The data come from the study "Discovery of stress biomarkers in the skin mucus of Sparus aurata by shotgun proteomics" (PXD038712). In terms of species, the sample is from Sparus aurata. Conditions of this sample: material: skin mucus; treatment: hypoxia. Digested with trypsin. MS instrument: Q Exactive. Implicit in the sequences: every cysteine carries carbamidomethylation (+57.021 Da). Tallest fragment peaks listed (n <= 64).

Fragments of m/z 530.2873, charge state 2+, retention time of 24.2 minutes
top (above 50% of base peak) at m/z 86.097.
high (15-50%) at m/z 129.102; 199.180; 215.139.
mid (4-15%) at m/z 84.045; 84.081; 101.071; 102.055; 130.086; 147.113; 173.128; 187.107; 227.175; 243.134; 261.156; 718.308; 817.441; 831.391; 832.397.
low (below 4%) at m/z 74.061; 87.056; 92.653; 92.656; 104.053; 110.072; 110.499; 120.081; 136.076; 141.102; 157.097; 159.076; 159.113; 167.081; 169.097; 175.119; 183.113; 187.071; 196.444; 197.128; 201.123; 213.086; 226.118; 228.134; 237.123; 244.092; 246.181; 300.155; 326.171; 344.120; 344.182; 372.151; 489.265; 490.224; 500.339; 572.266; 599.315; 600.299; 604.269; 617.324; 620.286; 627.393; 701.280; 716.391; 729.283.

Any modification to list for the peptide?
None.

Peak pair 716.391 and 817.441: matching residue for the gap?
The interval measures 101.050 and matches threonine (T), residue mass 101.048.

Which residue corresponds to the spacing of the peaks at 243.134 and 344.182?
For a gap of 101.048, the match is threonine (T), with residue mass 101.048.

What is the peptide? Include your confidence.
LETVQNEVK
Reliability: 99%

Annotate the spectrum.
* 147.113 = y1
* 246.181 = y2
* 489.265 = y4
* 617.324 = y5
* 716.391 = y6
* 817.441 = y7
* 243.134 = b2
* 344.182 = b3
* 129.102 = y1-H2O
* 130.086 = y1-NH3
* 599.315 = y5-H2O
* 600.299 = y5-NH3
* 326.171 = b3-H2O
* 215.139 = a2
* 173.128 = internal TV-CO
* 183.113 = internal TV-H2O
* 201.123 = internal TV
* 228.134 = internal VQ
* 244.092 = internal NE
* 372.151 = internal QNE
* 74.061 = T immonium
* 84.045 = E-H2O immonium
* 84.081 = K-NH3 immonium
* 86.097 = L/I immonium
* 87.056 = N immonium
* 101.071 = Q immonium
* 102.055 = E immonium